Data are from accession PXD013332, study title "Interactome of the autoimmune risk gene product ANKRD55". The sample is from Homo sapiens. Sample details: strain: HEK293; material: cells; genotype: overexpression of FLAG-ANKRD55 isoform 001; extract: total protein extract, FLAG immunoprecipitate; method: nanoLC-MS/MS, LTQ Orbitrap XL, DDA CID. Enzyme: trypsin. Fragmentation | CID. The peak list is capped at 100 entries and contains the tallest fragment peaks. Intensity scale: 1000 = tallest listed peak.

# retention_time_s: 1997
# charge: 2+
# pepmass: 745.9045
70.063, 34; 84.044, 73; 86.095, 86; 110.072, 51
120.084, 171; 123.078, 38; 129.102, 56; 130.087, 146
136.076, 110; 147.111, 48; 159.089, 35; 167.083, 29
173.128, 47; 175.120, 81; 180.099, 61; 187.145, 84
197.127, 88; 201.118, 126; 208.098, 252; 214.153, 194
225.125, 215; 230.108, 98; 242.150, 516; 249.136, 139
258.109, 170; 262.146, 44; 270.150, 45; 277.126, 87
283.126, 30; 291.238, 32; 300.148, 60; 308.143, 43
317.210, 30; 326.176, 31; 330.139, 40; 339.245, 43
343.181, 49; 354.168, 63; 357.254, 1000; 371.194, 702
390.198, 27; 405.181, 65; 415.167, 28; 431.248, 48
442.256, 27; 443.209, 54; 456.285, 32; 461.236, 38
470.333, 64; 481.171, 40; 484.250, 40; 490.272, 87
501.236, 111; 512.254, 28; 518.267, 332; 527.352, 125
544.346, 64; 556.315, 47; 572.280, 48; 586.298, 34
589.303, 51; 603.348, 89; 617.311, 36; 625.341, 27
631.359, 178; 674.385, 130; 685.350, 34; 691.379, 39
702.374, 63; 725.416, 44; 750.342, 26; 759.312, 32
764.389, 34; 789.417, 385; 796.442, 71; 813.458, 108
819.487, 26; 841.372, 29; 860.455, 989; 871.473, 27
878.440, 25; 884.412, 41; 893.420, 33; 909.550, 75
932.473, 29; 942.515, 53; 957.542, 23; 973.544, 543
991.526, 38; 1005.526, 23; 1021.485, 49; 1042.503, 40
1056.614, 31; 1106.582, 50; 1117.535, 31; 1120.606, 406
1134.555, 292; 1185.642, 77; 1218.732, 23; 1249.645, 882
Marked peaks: y1+ +K at 147.111; y3+ +PL at 357.254; y4+ +L at 470.333; y5+ +G at 527.352; y6+ +M(ox) at 674.385; y7+ +D at 789.417; y8+ +A at 860.455; y9+ +L at 973.544; y10+ +F at 1120.606; y11+ +E at 1249.645; y11++ at 625.341; b2+ +LQ at 242.150; b3+ +E at 371.194; b4+ +F at 518.267; b6+ +LA at 702.374; b9+ +DM(ox)G at 1021.485; b10+ +L at 1134.555; y1-H2O+ at 129.102; y1-NH3+ at 130.087; y7-CH4SO+ at 725.416; y10-CH4SO+ at 1056.614; b2-NH3+ at 225.125; b3-NH3+ at 354.168; b4-NH3+ at 501.236; b6-NH3+ at 685.350; b10-NH3+ at 1117.535; a2+ at 214.153; int QE at 258.109; int EFLA at 461.236; imm. P at 70.063; imm. E-H2O at 84.044; imm. L/I at 86.095
Sequence: LQEFLADM(ox)GLPLK (99%)
Modifications: oxidation on M8 | Formula: C68H111N15O20S | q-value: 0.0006 | Protein: Cell division control protein 45 homolog (CDC45, O75419) | Measured neutral mass: 1489.794 Da